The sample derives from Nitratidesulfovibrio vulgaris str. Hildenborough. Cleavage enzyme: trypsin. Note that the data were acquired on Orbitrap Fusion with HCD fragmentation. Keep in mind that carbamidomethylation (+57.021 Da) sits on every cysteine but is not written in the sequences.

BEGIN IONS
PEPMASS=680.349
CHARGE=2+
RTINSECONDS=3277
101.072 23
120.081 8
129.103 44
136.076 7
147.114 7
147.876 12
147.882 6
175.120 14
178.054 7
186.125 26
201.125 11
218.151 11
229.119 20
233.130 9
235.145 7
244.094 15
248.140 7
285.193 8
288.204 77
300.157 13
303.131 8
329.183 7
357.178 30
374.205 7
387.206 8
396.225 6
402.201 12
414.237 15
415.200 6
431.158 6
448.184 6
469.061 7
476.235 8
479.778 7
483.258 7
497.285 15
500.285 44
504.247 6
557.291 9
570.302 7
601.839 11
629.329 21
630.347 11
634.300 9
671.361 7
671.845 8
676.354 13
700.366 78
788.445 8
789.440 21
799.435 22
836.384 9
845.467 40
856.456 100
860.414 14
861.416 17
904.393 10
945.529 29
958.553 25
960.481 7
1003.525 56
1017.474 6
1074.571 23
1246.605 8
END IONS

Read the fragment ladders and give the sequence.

In neutral form, the 2+ precursor at m/z 680.349 has a mass of 1358.683 Da.

y ladder, read from the C-terminal end, beginning with water plus a proton (19.018):
y1 175.120: +156.102 = R
y2 288.204: +113.084 = L/I
y4 500.285: +212.081 = possibly D + P
y5 629.329: +129.044 = E
y6 700.366: +71.037 = A
y7 799.435: +99.069 = V
y8 856.456: +57.021 = G
y9 1003.525: +147.069 = F
y11 1246.605: +243.080 = possibly D + Q, or E + N
The last y ion falls 113.09 short of MH+, which corresponds to L/I

b series, read from the N-terminus, starting from a proton (1.007):
b2 229.119: +228.112 = possibly D + L/I, or E + V, or M + P
b3 357.178: +128.059 = Q
b4 504.247: +147.069 = F
b 860.414: +356.167 = an unresolved gap

Given the precursor mass, the b ion at 229.119 and the y ion at 1246.605 break bonds that are 115.03 apart: D

Sequence with mass gaps: LDQFGVAE<212.081>LR. I and L are not distinguished.

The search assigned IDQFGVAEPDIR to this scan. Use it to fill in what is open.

The gap of 212.081 is PD, calculated 212.080.
Its calculated mass is 1358.683 Da, and the precursor gives 1358.683.

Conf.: 99%
Matched peaks: 175.12: y1 | 288.20: y2 | 500.29: y4 | 629.33: y5 | 700.37: y6 | 799.44: y7 | 856.46: y8 | 1003.53: y9 | 1246.61: y11 | 229.12: b2 | 357.18: b3 | 504.25: b4 | 860.41: b8 | 483.26: y4-NH3 | 557.29: y10-H2O^2 | 201.13: a2 | 329.18: a3 | 671.85: parent-NH3^2 | 244.09: internal-DQ | 300.16: internal-VAE | 448.18: internal-DQFG | 101.07: immonium Q | 120.08: immonium F
Looks chimeric with: VGKEGVITVEEAK, 2+, precursor 679.88. Ions: 147.11: y1 | 218.15: y2 | 285.19: b3 | 414.24: b4 | 476.24: y4 | 676.35: y6 | 789.44: y7 | 945.53: y9 | 1074.57: y10